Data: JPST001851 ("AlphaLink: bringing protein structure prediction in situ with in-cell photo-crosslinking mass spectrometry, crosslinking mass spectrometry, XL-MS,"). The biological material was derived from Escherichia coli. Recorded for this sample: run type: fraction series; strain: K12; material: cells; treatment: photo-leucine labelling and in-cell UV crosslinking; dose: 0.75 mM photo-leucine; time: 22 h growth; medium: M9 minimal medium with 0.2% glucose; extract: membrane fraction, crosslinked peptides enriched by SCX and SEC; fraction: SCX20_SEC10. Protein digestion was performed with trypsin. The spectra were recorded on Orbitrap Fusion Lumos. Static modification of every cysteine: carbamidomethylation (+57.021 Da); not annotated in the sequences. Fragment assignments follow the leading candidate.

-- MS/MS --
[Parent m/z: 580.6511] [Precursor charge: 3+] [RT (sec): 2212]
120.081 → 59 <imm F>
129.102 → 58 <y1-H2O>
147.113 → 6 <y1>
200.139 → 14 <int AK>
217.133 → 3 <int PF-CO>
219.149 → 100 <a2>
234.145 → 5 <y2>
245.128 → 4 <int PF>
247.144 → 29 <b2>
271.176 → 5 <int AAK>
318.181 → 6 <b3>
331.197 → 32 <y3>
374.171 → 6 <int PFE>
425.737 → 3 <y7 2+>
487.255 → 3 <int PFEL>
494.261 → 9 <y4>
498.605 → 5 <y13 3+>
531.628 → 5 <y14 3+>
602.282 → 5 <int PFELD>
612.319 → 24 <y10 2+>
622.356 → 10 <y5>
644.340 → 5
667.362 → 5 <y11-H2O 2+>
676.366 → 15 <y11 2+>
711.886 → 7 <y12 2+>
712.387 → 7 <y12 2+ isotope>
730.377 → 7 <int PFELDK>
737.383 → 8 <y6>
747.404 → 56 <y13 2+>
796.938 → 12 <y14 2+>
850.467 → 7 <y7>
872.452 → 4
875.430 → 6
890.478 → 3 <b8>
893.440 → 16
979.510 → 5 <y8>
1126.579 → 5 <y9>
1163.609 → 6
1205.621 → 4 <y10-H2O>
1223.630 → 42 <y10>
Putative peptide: FVAAKPFELDKYPSK
P(correct): 99%
Intensity explained: 94%; Bond coverage: 14 of 14; From protein: Trimethylamine-N-oxide reductase 1 (torA, P58360); Taxon: Escherichia coli; Neutral mass: 1738.931 Da